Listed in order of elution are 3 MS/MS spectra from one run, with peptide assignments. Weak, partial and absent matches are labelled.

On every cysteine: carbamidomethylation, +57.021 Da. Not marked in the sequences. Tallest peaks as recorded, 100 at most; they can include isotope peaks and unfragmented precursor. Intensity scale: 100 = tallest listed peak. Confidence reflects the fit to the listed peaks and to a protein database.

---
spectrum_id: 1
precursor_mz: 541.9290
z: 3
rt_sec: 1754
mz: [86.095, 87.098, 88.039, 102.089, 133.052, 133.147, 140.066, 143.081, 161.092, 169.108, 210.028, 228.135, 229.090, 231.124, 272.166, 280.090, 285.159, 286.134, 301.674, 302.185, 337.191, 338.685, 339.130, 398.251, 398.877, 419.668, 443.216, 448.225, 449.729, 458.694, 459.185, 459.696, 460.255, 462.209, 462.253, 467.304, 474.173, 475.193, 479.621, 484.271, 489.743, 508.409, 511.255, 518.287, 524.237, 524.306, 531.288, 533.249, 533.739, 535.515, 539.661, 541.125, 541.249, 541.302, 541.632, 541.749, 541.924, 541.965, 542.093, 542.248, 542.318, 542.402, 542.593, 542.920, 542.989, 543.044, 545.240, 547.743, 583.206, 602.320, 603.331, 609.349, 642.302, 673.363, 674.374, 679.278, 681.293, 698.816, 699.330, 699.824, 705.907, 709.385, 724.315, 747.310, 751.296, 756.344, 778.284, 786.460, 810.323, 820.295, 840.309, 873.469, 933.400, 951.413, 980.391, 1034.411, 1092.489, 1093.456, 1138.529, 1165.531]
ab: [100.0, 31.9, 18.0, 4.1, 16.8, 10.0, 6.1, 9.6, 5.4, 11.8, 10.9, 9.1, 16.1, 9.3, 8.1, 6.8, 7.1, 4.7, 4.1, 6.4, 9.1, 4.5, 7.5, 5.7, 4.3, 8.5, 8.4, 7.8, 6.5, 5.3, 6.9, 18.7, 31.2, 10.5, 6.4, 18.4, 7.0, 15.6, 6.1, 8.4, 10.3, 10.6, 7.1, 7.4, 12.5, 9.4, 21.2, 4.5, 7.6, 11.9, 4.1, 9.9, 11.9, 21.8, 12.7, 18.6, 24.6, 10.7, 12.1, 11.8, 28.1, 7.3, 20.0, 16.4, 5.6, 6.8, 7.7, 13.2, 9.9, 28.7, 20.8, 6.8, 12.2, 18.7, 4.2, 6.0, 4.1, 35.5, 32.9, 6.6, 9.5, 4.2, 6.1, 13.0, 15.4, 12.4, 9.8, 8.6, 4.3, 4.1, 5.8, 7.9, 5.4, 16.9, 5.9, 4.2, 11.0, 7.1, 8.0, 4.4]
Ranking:
* INNSDNASIAAAPSTR with a sodium ion in place of a proton (+21.982 Da) (unlocalised) | 0.40
Peak assignments: {"460.255": "y4", "531.288": "y5", "602.320": "y6", "673.363": "y7", "337.191": "y7²⁺", "786.460": "y8", "873.469": "y9", "698.816": "y14²⁺", "228.135": "b2", "751.296": "b7", "951.413": "b9", "443.216": "y4-NH3", "933.400": "b9-H2O", "541.924": "prec³⁺", "86.095": "L/I immonium"}

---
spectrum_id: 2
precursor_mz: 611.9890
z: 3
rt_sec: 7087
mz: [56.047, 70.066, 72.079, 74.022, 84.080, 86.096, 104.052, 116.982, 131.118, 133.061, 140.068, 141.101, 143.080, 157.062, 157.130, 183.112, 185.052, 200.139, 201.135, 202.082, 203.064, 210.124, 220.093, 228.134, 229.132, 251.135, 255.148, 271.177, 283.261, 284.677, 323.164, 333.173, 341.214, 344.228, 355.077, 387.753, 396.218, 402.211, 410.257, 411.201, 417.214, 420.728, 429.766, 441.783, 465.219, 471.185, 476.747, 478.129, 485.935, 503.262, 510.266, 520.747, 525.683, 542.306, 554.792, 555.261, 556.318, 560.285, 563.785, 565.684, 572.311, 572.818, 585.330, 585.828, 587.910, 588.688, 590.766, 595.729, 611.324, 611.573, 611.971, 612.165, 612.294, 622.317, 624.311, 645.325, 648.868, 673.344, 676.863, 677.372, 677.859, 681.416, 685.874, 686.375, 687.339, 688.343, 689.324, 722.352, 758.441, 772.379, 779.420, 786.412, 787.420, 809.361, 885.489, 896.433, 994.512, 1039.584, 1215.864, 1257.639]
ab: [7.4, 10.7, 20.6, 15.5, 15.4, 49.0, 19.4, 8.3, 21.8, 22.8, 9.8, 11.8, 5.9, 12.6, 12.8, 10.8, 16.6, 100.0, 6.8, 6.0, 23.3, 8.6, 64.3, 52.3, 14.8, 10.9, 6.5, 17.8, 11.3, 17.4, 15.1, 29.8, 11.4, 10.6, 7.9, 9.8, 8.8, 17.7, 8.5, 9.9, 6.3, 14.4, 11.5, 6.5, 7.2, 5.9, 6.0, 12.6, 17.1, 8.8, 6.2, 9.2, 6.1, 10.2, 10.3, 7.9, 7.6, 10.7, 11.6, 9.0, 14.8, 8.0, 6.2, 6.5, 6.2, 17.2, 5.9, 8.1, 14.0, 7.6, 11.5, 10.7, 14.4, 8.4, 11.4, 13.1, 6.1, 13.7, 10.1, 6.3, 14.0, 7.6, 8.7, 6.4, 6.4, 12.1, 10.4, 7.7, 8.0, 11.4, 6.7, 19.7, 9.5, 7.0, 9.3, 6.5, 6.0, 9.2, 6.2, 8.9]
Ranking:
* NLPNAYIQVVK(+43.01)SMLSN | 0.85
PTMs: carbamylation on K11 | Share of listed intensity explained: 39%
Peak assignments: {"133.061": "y1", "220.093": "y2", "333.173": "y3", "722.352": "y6", "228.134": "b2", "510.266": "b5", "786.412": "b7", "685.874": "b12²⁺", "202.082": "y2-H2O", "203.064": "y2-NH3", "402.211": "y7-H2O²⁺", "572.311": "y10-H2O²⁺", "210.124": "b2-H2O", "676.863": "b12-H2O²⁺", "200.139": "a2", "503.262": "K(+43.01)SML internal", "70.066": "P immonium", "72.079": "V immonium", "86.096": "L/I immonium", "104.052": "M immonium", "686.375": "b12²⁺ 13C", "787.420": "b7 13C"}

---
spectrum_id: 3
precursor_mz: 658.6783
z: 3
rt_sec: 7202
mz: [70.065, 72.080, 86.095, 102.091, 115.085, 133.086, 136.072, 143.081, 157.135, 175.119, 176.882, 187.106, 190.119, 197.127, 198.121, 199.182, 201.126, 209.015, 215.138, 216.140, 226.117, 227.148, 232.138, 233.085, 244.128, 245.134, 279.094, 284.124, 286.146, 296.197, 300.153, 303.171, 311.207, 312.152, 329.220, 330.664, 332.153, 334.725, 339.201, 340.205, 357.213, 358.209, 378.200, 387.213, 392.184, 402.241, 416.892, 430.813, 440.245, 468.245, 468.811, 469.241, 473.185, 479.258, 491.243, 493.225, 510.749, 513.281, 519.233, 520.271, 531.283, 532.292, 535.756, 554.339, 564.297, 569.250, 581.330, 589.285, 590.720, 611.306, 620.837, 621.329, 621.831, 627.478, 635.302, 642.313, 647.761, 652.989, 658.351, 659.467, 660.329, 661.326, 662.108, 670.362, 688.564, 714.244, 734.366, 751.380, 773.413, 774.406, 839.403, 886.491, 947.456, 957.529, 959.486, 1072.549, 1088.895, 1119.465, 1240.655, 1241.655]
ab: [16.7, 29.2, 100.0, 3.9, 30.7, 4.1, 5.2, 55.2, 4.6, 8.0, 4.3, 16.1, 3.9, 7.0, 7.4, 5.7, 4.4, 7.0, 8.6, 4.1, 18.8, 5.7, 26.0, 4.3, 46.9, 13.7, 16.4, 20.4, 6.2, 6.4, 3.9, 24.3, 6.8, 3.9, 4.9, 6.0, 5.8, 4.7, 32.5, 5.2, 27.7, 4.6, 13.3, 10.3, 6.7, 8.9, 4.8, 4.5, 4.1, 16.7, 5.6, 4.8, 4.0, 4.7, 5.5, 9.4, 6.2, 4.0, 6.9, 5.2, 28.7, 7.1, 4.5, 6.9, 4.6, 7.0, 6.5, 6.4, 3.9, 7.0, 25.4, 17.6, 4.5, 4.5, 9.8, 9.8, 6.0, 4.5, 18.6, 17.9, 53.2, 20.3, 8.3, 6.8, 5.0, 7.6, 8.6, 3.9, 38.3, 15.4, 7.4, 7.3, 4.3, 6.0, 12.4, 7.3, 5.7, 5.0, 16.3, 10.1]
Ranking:
* (+43.01)-VTIYDVPADALIEEVAGR | 0.85
PTMs: carbamylation on the N-terminus | Share of listed intensity explained: 69%
Peak assignments: {"175.119": "y1", "232.138": "y2", "303.171": "y3", "402.241": "y4", "531.283": "y5", "660.329": "y6", "330.664": "y6²⁺", "773.413": "y7", "387.213": "y7²⁺", "886.491": "y8", "957.529": "y9", "1072.549": "y10", "1240.655": "y12", "620.837": "y12²⁺", "670.362": "y13²⁺", "143.081": "b1", "244.128": "b2", "357.213": "b3", "520.271": "b4", "635.302": "b5", "734.366": "b6", "286.146": "y3-NH3", "513.281": "y5-H2O", "642.313": "y6-H2O", "378.200": "y7-H2O²⁺", "226.117": "b2-H2O", "339.201": "b3-H2O", "115.085": "a1", "329.220": "a3", "652.989": "prec-NH3³⁺", "197.127": "VP internal", "215.138": "TI internal", "279.094": "YD internal", "284.124": "PAD internal", "300.153": "DAL internal", "312.152": "DVP internal", "468.245": "PADAL internal", "493.225": "TIYD internal", "581.330": "PADALI internal", "70.065": "P immonium", "72.080": "V immonium", "86.095": "L/I immonium", "136.072": "Y immonium", "245.134": "b2 13C", "340.205": "b3-H2O 13C", "532.292": "y5 13C", "1241.655": "y12 13C"}

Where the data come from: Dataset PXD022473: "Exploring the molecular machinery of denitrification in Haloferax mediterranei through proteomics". The sample derives from Haloferax mediterranei ATCC 33500. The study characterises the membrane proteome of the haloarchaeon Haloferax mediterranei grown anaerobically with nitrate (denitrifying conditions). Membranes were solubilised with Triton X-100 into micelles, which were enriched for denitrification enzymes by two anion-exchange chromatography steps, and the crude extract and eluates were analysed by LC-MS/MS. Proteins were subjected to digestion with trypsin. Peptides were fragmented with CID.